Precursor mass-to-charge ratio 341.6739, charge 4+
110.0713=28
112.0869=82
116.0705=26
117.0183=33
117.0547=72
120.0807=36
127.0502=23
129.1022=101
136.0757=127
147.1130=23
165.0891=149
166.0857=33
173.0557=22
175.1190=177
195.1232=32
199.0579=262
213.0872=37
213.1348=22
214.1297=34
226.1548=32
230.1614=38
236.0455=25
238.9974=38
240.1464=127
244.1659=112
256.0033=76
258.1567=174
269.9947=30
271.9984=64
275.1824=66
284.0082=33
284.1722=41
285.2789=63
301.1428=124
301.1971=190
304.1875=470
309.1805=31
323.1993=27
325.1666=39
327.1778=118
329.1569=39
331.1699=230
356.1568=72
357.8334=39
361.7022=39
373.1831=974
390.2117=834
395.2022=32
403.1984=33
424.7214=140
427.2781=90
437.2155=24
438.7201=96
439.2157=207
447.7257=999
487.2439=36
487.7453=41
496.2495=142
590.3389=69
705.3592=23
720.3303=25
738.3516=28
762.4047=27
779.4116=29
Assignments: 175.1190 -> y1, 304.1875 -> y4++, 361.7022 -> y5++, 779.4116 -> y6, 390.2117 -> y6++, 447.7257 -> y7++, 496.2495 -> y8++, 331.1699 -> y8+++, 403.1984 -> y10+++, 258.1567 -> b2, 373.1831 -> b3, 427.2781 -> y3-NH3, 590.3389 -> y4-NH3, 438.7201 -> y7-H2O++, 439.2157 -> y7-NH3++, 487.2439 -> y8-H2O++, 240.1464 -> b2-H2O, 356.1568 -> b3-NH3, 230.1614 -> a2, 173.0557 -> internal N[+0.9840]G, 213.0872 -> internal DP, 112.0869 -> imm R-NH3, 136.0757 -> imm Y, 487.7453 -> y8-H2O++ isotope
Suggested sequence: RTDPN[+0.9840]GDYIRR [confident]
Mass error: +1.8 ppm
Explained intensity: 69%
Organism: Homo sapiens
Neutral mass: 1362.666 Da
Residues the ladder does not order: Y8-R10

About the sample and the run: The sample comes from Homo sapiens. Digest: trypsin. The fragmentation method was HCD.